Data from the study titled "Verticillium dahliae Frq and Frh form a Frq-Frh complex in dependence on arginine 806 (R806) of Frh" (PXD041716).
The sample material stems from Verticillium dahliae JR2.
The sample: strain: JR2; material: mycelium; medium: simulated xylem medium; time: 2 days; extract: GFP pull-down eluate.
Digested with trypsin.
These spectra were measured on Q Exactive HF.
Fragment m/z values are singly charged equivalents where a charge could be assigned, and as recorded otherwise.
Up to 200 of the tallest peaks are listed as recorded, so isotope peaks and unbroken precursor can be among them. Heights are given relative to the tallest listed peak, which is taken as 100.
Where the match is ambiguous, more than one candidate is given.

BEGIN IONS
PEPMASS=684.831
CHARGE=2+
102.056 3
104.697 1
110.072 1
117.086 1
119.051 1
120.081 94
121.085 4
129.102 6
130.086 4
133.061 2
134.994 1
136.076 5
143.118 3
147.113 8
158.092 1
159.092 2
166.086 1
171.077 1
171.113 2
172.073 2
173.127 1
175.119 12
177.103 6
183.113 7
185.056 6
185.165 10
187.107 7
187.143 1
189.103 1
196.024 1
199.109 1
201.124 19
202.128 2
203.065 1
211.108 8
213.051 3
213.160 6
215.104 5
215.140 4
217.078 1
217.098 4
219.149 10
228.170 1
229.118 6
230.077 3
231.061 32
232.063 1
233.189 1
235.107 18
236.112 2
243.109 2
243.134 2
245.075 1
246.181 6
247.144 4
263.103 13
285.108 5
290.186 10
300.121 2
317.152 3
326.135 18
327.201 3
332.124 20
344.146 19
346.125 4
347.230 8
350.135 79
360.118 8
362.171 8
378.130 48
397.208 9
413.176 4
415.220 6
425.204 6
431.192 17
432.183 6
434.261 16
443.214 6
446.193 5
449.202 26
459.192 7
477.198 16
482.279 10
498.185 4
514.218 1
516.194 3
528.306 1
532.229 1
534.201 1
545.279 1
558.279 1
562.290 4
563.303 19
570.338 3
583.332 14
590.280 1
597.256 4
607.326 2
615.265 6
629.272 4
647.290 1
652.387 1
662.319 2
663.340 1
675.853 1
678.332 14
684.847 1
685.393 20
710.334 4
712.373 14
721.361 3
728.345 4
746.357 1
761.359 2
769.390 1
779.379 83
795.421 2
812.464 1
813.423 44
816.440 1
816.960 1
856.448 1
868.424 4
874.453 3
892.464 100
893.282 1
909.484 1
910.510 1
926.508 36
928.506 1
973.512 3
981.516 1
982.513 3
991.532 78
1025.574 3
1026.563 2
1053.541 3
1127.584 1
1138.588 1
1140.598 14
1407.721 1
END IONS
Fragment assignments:
| m/z | ion |
|---|---|
| 147.113 | y1 +K |
| 246.181 | y2 +V |
| 347.230 | y3 +T |
| 434.261 | y4 +S |
| 563.303 | y5 +E |
| 678.332 | y6 +D |
| 779.379 | y7 +T |
| 892.464 | y8 +I |
| 991.532 | y9 +V |
| 231.061 | b2 +DN(deam) |
| 378.130 | b3 +F |
| 477.198 | b4 +V |
| 590.280 | b5 +I |
| 129.102 | y1-H2O |
| 130.086 | y1-NH3 |
| 228.170 | y2-H2O |
| 874.453 | y8-H2O |
| 973.512 | y9-H2O |
| 213.051 | b2-H2O |
| 360.118 | b3-H2O |
| 459.192 | b4-H2O |
| 203.065 | a2 |
| 350.135 | a3 |
| 449.202 | a4 |
| 562.290 | a5 |
| 173.127 | int(TV-CO) |
| 183.113 | int(TV-H2O) |
| 185.165 | int(VI-CO) |
| 187.143 | int(IT-CO) |
| 201.124 | int(TV) |
| 213.160 | int(VI) |
| 215.140 | int(IT) |
| 219.149 | int(FV-CO) |
| 235.107 | int(N(deam)F-CO) |
| 245.075 | int(DE) |
| 247.144 | int(FV) |
| 263.103 | int(N(deam)F) |
| 346.125 | int(TDE) |
| 362.171 | int(N(deam)FV) |
| 102.056 | immonium E |
| 120.081 | immonium F |
| 121.085 | immonium F isotope |
| 202.128 | int(TV) isotope |
| 232.063 | b2 isotope |
| 236.112 | int(N(deam)F-CO) isotope |
Sequence: DN(deam)FVITDESTVK, probability 98%
Mods: deamidation on N2
Formula: C59H93N13O24
Share of listed intensity explained: 63%
Observed mass: 1367.647 Da
Order taken from the database: D1-N2